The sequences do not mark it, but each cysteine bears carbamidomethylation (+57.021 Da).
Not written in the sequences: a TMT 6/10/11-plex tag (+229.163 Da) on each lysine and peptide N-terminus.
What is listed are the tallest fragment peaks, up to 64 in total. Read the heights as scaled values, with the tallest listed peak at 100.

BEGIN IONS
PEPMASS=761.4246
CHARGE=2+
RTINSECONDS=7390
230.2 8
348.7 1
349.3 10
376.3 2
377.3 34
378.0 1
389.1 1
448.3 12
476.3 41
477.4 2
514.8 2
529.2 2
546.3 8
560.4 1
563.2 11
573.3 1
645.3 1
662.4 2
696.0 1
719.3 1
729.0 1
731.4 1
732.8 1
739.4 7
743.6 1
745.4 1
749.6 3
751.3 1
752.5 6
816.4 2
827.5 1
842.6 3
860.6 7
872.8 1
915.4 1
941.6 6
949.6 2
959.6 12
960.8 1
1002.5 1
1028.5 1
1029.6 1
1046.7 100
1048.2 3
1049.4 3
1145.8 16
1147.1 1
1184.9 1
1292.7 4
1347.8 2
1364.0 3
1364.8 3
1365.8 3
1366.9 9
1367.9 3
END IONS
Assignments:
y4	563.2
y5 +V	662.4
y7 +WT	949.6
y8 +P	1046.7
y9 +V	1145.8
b1 +F	377.3
b2 +V	476.3
b5 +PWT	860.6
b6 +V	959.6
y4-NH3	546.3
b5-H2O	842.6
b6-H2O	941.6
a1	349.3
y3-H2O or a2	448.3
prec-H2O^2	752.5
b2 13C	477.4
Suggested sequence: FVPWTVPQYR (confidence 99%)
Modifications: only the fixed ones
Chemical formula: C72[13C]4H109N16[15N]O16
Mass error: +0.2 ppm
Share of listed intensity explained: 76%
Protein: Dynein heavy chain 17 (PAPYR_7802, A0ABQ8UEL3)
Residues: 2639-2648
Neutral mass: 1520.835 Da
Order not shown by the fragments: W4-T5, P7-R10

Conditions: Sample: Paratrimastix pyriformis. Sample details: material: cells; tmt channels: differential centrifugation subcellular fractions (LOPIT). Protease: trypsin. Fragment spectra were generated by CID and measured on Orbitrap Fusion. Fragment masses are of low resolution, good to about 0.5 m/z.